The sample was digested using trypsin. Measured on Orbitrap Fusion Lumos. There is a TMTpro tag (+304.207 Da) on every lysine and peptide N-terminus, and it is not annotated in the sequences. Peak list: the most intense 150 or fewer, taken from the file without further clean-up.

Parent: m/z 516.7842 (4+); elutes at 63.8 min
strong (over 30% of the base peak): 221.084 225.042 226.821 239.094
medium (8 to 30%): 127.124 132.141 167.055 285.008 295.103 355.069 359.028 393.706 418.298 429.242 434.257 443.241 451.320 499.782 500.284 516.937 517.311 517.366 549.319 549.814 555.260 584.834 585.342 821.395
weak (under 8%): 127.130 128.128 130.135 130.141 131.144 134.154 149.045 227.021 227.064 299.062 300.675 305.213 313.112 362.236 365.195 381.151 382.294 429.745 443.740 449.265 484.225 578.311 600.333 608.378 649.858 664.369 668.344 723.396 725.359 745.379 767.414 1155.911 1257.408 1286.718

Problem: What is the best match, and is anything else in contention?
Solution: ASHEGVLVAEVIAGHN(+0.98)R (prob. 95%)

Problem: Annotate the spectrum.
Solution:
  484.225 y4
  555.260 y5
  668.344 y6
  767.414 y7
  300.675 b3²⁺
  365.195 b4²⁺
  393.706 b5²⁺
  443.241 b6²⁺
  499.782 b7²⁺
  549.319 b8²⁺
  584.834 b9²⁺
  381.151 internal-AGHN(+0.98)
  305.213 intact tag
  127.124 reporter ion
  127.130 reporter ion
  128.128 reporter ion
  130.135 reporter ion
  130.141 reporter ion
  131.144 reporter ion
  132.141 reporter ion
  134.154 reporter ion
  443.740 b6²⁺ iso1
  500.284 b7²⁺ iso1